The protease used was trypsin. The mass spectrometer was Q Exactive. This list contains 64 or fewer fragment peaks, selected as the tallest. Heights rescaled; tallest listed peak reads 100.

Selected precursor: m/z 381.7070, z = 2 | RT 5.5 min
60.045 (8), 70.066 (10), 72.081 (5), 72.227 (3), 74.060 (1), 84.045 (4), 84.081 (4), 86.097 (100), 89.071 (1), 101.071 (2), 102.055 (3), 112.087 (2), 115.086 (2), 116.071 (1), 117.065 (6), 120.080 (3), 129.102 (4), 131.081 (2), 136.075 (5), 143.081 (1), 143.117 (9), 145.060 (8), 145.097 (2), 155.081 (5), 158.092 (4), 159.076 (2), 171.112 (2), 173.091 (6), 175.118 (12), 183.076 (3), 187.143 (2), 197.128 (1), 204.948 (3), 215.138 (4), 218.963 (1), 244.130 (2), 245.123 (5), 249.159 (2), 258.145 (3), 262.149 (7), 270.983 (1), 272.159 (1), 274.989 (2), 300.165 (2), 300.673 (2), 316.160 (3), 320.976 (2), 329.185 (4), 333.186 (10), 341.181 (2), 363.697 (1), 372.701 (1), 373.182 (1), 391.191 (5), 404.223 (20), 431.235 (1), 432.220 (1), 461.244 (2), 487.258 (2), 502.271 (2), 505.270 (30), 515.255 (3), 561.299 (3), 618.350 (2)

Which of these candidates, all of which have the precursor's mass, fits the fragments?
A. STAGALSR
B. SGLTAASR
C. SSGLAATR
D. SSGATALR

Candidate B, SGLTAASR.

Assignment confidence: 99%
Assignments:
m/z 175.118: y1+
m/z 262.149: y2+
m/z 333.186: y3+
m/z 404.223: y4+
m/z 505.270: y5+
m/z 618.350: y6+
m/z 145.060: b2+
m/z 258.145: b3+
m/z 158.092: y1-NH3+
m/z 245.123: y2-NH3+
m/z 316.160: y3-NH3+
m/z 487.258: y5-H2O+
m/z 244.130: y5-H2O++
m/z 300.673: y6-H2O++
m/z 329.185: y7-H2O++
m/z 341.181: b4-H2O+
m/z 60.045: a1+
m/z 117.065: a2+
m/z 372.701: p-H2O++
m/z 115.086: int(AA-CO)
m/z 131.081: int(AS-CO)
m/z 143.081: int(AA)
m/z 143.117: int(GL-CO)
m/z 145.097: int(TA-CO)
m/z 155.081: int(TA-H2O)
m/z 159.076: int(AS)
m/z 171.112: int(GL)
m/z 173.091: int(TA)
m/z 187.143: int(LT-CO)
m/z 197.128: int(LT-H2O)
m/z 215.138: int(LT)
m/z 272.159: int(GLT)
m/z 74.060: imm. T
m/z 86.097: imm. L/I
m/z 112.087: imm. R-NH3